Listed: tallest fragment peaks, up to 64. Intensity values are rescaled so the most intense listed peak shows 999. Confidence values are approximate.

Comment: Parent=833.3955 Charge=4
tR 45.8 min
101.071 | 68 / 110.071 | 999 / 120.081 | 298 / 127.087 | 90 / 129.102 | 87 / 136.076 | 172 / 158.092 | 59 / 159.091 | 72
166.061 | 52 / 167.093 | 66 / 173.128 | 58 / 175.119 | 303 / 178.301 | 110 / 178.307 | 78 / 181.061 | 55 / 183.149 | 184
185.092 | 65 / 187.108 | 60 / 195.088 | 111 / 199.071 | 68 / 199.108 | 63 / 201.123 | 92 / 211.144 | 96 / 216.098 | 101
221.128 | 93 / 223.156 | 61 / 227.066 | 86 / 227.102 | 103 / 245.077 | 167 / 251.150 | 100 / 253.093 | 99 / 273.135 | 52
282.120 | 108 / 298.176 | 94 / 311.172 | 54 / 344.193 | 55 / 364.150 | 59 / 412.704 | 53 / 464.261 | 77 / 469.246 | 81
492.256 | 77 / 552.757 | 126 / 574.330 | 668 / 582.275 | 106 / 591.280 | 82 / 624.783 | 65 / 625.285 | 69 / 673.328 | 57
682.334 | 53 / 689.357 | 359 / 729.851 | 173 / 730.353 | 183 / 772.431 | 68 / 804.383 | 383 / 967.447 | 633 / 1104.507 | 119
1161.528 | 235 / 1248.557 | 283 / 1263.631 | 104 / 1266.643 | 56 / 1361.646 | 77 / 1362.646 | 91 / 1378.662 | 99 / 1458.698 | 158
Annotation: y1 +R (175.12) | y6 (574.33) | y7 +D (689.36) | y8 +D (804.38) | y9 +Y (967.45) | y10 +H (1104.51) | y10++ (552.76) | y11 +G (1161.53) | y12 +S (1248.56) | y12++ (624.78) | y13 +L (1361.65) | y14 +P (1458.70) | y14++ (729.85) | b2 +ED (245.08) | b10++ (591.28) | y1-NH3 (158.09) | y3-NH3 (344.19) | b2-H2O (227.07) | b10-H2O++ (582.28) | b12-H2O++ (682.33) | internal GH-CO (167.09) | internal SL-CO (173.13) | internal PL-CO (183.15) | internal VS (187.11) | internal GH (195.09) | internal SL (201.12) | internal PL (211.14) | internal QS (216.10) | internal IH-CO (223.16) | internal IH (251.15) | internal HD (253.09) | internal SGH (282.12) | internal PLS (298.18) | internal TFD (364.15) | internal PLSGH (492.26) | immonium Q (101.07) | immonium H (110.07) | immonium F (120.08) | immonium Y (136.08) | y12++ isotope (625.29) | y14++ isotope (730.35) | y13 isotope (1362.65)
Top candidate: EDIHDSRLQSLSQTFDPLSGHYDDGGVSVR
Confidence: fairly high, 90%
Chemical formula: C141H216N42O52; Calculated monoisotopic mass: 3329.5549 Da; Intensity explained: 82%; Protein's organism: Scylla paramamosain; Measured neutral mass: 3329.553 Da; Peptide ends: one end was not made by the enzyme; Residues the ladder does not order: E1-D2, I3-S10, L11-D16, G25-V29

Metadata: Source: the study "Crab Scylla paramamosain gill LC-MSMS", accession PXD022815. The analysed material came from Scylla paramamosain. The enzyme used for digestion was trypsin. Instrument: Orbitrap Fusion Lumos; fragmentation: HCD.